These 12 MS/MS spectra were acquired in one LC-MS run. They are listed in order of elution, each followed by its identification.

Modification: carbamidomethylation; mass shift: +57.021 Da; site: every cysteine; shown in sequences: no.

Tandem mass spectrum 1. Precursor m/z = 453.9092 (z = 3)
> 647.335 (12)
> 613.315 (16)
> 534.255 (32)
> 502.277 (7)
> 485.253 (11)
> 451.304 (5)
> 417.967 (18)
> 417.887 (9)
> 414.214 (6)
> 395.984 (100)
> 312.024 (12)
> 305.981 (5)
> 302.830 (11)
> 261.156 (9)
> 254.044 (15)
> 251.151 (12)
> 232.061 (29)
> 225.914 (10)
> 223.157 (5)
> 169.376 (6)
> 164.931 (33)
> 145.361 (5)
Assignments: {"y6": 534.255, "b5": 613.315, "y7": 647.335, "b2": 251.151, "b4": 485.253, "y3": 261.156, "b3": 414.214, "a2": 223.157}
Proposed sequence: HIYAQVISADGGK as its M+1 isotope
Probability correct: 0.99
Modified residues: none

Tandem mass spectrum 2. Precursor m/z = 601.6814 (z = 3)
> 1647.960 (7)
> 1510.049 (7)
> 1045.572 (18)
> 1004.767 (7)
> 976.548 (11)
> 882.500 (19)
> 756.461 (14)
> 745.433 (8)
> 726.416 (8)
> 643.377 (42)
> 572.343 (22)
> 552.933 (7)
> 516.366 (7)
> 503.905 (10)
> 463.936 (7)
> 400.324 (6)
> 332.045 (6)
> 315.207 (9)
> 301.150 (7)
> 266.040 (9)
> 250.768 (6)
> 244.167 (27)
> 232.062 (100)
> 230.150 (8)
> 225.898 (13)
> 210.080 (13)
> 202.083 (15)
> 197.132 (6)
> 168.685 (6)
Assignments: {"y7": 643.377, "y2": 244.167, "y6": 572.343, "b9": 882.500, "b10": 1045.572, "b2": 202.083, "y8": 756.461, "y10": 976.548, "y3": 315.207, "b7": 726.416, "internal-TK": 230.150, "b3": 301.150}
Proposed sequence: SNVTKPVVGYIAGVTAPK as its M+2 isotope
Probability correct: 0.99
Modified residues: none

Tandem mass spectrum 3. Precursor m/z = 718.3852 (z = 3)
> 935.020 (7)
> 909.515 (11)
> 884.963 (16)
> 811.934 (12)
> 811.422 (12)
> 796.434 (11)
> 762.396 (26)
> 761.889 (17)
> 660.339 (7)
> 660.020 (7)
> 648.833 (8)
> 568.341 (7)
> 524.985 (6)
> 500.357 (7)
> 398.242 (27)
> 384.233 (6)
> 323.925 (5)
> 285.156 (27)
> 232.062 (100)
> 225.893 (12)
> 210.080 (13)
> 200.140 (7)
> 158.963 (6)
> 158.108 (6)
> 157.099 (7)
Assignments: {"y4": 398.242, "b3": 285.156, "y14 2+ isotope": 762.396, "y14 2+": 761.889, "y16 2+": 884.963, "y15 2+": 811.422, "y8": 796.434, "y9": 909.515, "y6": 568.341, "b2": 157.099}
Proposed sequence: GVQVFVYGQQHLNNGLPGPK as its M+1 isotope
Probability correct: 0.90
Modified residues: none

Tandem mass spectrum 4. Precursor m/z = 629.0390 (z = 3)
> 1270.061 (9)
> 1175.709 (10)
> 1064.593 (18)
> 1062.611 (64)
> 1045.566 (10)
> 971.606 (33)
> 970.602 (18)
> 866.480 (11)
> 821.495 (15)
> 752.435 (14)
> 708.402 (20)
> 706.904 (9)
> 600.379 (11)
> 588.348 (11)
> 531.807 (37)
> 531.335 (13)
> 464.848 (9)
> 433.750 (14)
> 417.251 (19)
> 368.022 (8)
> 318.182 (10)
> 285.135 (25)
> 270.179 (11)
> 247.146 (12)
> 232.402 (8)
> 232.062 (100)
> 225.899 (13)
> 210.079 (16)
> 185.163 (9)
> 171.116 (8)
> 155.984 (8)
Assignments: {"y9": 1062.611, "y9 2+": 531.807, "b6": 708.402, "internal-FVAV": 417.251, "b7": 821.495, "y7 2+": 433.750, "y6": 752.435, "y10 2+": 588.348, "y7": 866.480, "internal-FVA": 318.182, "y9-NH3": 1045.566, "y10": 1175.709}
Proposed sequence: KYFVAVIPVNHQLNLK as its M+2 isotope
Probability correct: 0.85
Modified residues: none

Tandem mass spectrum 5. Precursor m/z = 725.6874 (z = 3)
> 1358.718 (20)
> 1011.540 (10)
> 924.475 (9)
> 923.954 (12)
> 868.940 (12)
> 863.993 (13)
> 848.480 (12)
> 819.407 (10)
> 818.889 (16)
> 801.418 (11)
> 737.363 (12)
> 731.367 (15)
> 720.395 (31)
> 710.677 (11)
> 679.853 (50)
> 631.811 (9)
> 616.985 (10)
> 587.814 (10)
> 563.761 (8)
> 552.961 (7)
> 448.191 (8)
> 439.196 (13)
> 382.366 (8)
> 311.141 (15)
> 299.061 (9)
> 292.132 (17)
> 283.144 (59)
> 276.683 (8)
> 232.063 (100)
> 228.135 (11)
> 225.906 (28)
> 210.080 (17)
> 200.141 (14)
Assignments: {"a2": 283.144, "y11 2+": 679.853, "y6": 720.395, "y11": 1358.718, "y13 2+": 818.889, "b2": 311.141, "internal-QV-CO": 200.141, "b3": 439.196, "y7": 848.480, "y12 2+": 737.363, "y15-NH3 2+": 923.954, "internal-QV": 228.135, "y9 2+": 587.814, "y8": 1011.540}
Proposed sequence: FYQVYDPSYYKPEYAIK as its M+1 isotope
Probability correct: 0.98
Modified residues: none

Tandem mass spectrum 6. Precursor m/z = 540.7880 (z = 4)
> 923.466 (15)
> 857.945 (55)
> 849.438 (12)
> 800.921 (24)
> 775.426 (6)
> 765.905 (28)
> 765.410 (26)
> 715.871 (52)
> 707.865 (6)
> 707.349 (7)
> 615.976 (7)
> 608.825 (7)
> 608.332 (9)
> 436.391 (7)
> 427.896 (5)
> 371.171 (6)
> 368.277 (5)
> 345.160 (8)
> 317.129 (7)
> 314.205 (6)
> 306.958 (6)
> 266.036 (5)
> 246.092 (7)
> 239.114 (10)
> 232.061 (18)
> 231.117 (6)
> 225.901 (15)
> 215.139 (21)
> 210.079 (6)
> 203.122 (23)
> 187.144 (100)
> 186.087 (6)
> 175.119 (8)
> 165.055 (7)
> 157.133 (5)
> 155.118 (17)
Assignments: {"a2": 187.144, "y14 2+": 857.945, "y11 2+": 715.871, "y12 2+ isotope": 765.905, "y12 2+": 765.410, "y13 2+": 800.921, "internal-VM-CO": 203.122, "b2": 215.139, "y15 2+": 923.466, "y14-NH3 2+": 849.438, "y9 2+": 608.332, "y1": 175.119, "internal-VMN": 345.160, "internal-MN": 246.092, "internal-MNA": 317.129, "y15 3+": 615.976, "y11-NH3 2+": 707.349, "internal-VM": 231.117, "internal-NA": 186.087, "b3": 314.205}
Proposed sequence: TIVMNAVSQHFRPEFINR as its M+1 isotope
Probability correct: 0.90
Modified residues: none

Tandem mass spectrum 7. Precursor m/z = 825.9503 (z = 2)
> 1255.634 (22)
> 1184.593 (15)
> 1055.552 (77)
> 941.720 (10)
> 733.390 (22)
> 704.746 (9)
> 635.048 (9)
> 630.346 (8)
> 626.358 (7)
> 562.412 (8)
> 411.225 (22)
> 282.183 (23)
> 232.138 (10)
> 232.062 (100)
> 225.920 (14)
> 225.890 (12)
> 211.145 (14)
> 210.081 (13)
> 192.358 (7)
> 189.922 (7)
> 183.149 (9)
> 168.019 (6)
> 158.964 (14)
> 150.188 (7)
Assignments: {"y10": 1055.552, "b3": 282.183, "internal-PLAE": 411.225, "y12": 1255.634, "y14 2+": 733.390, "y11": 1184.593, "y2": 232.138}
Proposed sequence: IAPLAEPAIEAVQDGR as its M+1 isotope
Probability correct: 0.90
Modified residues: none

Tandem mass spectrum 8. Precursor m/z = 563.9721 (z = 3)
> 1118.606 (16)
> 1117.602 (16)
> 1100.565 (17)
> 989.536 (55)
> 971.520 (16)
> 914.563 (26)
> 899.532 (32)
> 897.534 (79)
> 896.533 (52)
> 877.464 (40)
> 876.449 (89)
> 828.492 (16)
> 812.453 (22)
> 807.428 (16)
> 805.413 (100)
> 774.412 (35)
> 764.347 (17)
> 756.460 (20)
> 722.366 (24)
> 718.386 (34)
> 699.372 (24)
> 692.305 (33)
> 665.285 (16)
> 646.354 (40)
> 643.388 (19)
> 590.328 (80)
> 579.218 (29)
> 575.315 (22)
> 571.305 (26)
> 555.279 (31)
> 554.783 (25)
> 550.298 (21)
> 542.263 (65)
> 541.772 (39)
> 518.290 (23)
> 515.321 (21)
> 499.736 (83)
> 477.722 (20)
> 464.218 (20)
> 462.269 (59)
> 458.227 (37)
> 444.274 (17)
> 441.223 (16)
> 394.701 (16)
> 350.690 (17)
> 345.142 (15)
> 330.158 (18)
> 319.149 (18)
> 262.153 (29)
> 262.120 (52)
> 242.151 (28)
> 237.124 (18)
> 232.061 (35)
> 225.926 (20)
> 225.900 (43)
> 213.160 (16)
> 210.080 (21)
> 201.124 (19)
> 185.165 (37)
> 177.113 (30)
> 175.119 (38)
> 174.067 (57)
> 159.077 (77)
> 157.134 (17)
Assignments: {"y7": 805.413, "y8": 876.449, "y5": 590.328, "b2": 159.077, "y4": 462.269, "y9": 989.536, "y1": 175.119, "b5": 458.227, "y6": 718.386, "y2": 262.153, "b6": 571.305, "b7": 699.372, "b8": 812.453, "y10-H2O 2+": 550.298, "y10-NH3": 1100.565, "y6-H2O 2+": 350.690, "y7-NH3 2+": 394.701, "y10 isotope": 1118.606, "y9-H2O": 971.520, "y10": 1117.602, "b4": 345.142}
Proposed sequence: SAADLIQLASQQTVSR as its M+2 isotope
Probability correct: 0.99
Modified residues: none

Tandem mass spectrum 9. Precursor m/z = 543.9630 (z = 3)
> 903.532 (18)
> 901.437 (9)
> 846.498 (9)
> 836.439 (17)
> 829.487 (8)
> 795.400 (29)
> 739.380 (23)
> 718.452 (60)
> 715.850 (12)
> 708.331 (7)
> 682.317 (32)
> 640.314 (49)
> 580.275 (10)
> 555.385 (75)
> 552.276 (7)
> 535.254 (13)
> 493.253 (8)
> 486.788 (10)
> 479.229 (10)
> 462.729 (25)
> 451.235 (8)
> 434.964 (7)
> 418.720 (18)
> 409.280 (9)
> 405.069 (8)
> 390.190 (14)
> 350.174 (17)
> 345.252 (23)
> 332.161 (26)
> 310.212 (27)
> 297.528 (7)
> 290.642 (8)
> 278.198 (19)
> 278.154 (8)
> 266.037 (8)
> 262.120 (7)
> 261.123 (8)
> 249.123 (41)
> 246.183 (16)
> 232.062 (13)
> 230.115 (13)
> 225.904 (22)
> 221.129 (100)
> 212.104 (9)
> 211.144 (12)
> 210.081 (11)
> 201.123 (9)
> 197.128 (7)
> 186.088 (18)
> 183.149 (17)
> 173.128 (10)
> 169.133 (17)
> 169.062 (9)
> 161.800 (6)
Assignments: {"a2": 221.129, "y5": 555.385, "y6": 718.452, "b2": 249.123, "internal-PIV": 310.212, "b3-H2O": 332.161, "y3": 345.252, "y5 2+": 278.198, "y8": 903.532, "internal-QG": 186.088, "b3": 350.174, "internal-PI-CO": 183.149, "y2": 246.183, "internal-TQ": 230.115, "internal-PI": 211.144, "b5-H2O": 580.275, "b4-H2O": 479.229, "y3 2+": 173.128, "y7": 846.498, "internal-TQ-H2O": 212.104, "internal-PIVV": 409.280, "internal-YP": 261.123, "y7-NH3": 829.487, "b6-H2O": 708.331}
Proposed sequence: TFTFTQGQYPIVVK as its M+1 isotope
Probability correct: 0.99
Modified residues: none

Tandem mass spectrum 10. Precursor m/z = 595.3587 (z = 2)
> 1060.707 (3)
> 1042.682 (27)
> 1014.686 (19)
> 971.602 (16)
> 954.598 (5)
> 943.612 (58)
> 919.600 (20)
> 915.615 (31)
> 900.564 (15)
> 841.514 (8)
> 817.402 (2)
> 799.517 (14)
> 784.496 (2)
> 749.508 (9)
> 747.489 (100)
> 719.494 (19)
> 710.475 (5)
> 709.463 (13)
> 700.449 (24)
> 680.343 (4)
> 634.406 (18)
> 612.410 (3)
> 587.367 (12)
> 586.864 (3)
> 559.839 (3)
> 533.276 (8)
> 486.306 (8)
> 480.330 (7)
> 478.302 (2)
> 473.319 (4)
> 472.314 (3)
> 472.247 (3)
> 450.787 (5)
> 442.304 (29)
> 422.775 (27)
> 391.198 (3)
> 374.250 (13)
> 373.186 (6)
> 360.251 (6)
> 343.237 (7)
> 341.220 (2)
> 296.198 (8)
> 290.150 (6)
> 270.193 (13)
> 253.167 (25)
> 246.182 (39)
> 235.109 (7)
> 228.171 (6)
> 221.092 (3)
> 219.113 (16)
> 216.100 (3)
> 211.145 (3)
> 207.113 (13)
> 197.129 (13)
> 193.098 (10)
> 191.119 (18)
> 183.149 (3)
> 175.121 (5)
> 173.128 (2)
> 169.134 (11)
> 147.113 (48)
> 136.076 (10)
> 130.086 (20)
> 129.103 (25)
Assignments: {"y6": 700.449, "a2": 191.119, "y9": 971.602, "b2": 219.113, "y8": 900.564, "y7": 799.517, "y5": 587.367, "y9 2+": 486.306, "b4-H2O": 373.186, "b3": 290.150, "y8 2+": 450.787, "y1": 175.121, "y4": 473.319, "b4": 391.198, "y10 2+": 559.839}
Proposed sequence: AFATVINGLKR
Probability correct: 0.99
Modified residues: none

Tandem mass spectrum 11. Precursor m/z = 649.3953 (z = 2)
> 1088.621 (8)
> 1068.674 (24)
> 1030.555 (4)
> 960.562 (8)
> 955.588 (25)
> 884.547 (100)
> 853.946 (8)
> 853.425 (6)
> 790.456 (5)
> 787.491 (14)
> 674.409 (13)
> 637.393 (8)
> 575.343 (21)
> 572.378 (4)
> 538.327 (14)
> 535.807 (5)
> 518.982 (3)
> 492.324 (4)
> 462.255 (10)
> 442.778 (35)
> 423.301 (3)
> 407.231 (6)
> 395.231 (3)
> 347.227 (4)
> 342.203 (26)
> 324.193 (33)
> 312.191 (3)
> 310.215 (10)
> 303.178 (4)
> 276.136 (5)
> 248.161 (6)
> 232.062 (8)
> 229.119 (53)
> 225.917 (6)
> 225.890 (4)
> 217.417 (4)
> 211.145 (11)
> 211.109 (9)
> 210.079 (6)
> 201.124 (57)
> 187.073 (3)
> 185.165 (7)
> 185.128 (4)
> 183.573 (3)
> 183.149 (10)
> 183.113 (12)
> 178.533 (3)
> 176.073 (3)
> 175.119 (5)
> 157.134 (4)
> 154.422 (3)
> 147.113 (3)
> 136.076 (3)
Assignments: {"y8": 884.547, "a2": 201.124, "b2": 229.119, "y8 2+": 442.778, "b3-H2O": 324.193, "b3": 342.203, "y9": 955.588, "y10": 1068.674, "y5": 575.343, "y7": 787.491, "internal-PLVID": 538.327, "y6": 674.409, "internal-PL": 211.145, "internal-PLV": 310.215, "y4": 462.255, "internal-PL-CO": 183.149, "b2-H2O": 211.109, "internal-PLVIDV": 637.393, "y2": 248.161, "internal-LA-CO": 157.134, "y3": 347.227, "internal-LA": 185.128, "y1": 147.113, "internal-PLVI": 423.301, "b4-H2O": 395.231}
Proposed sequence: EVLAPLVIDVTK as its M+1 isotope
Probability correct: 0.99
Modified residues: none

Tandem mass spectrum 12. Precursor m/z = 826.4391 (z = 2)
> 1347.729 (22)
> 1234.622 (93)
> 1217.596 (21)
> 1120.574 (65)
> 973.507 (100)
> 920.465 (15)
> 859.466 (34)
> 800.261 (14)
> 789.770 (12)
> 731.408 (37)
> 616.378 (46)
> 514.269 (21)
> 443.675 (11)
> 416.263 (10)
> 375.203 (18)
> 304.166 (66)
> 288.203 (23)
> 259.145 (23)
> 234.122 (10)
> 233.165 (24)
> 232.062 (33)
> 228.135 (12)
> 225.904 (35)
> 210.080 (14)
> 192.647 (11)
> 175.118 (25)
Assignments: {"y8": 973.507, "y10": 1234.622, "b3": 304.166, "y9": 1120.574, "y5": 616.378, "y6": 731.408, "y7": 859.466, "y1": 175.118, "y2": 288.203, "b5-NH3": 514.269, "b11-H2O": 1217.596, "internal-FLN": 375.203, "b8": 920.465, "internal-LN": 228.135, "y3": 416.263}
Proposed sequence: GVFLNFNQDSLQLR as its M+1 isotope
Probability correct: 0.99
Modified residues: none

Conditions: The proteins underwent trypsin digestion. Acquisition: HCD on Q Exactive HF.